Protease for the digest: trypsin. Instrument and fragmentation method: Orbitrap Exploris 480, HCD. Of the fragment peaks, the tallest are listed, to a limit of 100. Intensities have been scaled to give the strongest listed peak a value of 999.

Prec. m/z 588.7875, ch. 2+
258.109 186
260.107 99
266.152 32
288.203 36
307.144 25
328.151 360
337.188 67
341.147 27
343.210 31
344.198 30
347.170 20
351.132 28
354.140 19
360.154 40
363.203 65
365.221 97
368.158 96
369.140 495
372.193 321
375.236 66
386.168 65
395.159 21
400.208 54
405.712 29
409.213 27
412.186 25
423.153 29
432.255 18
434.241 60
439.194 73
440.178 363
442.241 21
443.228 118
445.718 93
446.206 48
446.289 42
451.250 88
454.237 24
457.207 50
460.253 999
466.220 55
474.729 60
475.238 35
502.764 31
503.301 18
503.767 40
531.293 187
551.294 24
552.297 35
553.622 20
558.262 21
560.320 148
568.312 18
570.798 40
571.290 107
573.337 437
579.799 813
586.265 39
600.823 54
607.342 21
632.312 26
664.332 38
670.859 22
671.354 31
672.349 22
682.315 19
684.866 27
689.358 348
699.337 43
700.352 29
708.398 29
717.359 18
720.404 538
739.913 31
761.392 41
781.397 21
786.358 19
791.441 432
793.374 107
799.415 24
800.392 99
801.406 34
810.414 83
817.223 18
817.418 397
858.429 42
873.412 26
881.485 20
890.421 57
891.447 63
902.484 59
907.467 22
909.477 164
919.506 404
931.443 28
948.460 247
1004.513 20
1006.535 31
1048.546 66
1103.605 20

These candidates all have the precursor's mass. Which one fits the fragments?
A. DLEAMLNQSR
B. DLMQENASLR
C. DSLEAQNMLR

DLMQENASLR, choice B.

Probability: 0.99
Fragment matches: {"288.20": "y2", "375.24": "y3", "560.32": "y5", "689.36": "y6", "817.42": "y7", "409.21": "y7^2", "948.46": "y8", "474.73": "y8^2", "360.15": "b3", "671.35": "y6-H2O", "799.42": "y7-H2O", "800.39": "y7-NH3", "400.21": "y7-H2O^2", "931.44": "y8-NH3", "466.22": "y8-NH3^2"}
Apparently also in the isolation window: QEQAFLPSTR, charge 2, m/z 588.80; its peaks: b2 258.11, y3 363.20, b3 386.17, b4 457.21, y4 460.25, y5 573.34, b6 717.36, y6 720.40, y7 791.44, y8 919.51, y9 1048.55